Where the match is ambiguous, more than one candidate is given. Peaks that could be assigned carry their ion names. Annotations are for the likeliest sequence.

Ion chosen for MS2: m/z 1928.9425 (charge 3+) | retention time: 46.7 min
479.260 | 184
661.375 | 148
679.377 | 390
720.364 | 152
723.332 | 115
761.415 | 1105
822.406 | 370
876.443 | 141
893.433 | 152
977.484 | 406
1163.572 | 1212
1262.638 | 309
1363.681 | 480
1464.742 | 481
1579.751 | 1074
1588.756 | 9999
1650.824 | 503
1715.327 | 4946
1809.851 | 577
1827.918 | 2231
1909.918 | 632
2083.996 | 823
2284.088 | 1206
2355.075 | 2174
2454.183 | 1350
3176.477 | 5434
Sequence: not identified
Precursor neutral mass: 5783.806 Da

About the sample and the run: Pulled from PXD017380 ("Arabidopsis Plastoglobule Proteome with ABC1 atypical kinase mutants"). organism=Arabidopsis thaliana. Experimental condition: strain: Col-0; time: 2.5 weeks growth; medium: soil, 16 hour photoperiod. Digestion: trypsin. The data come from Q Exactive.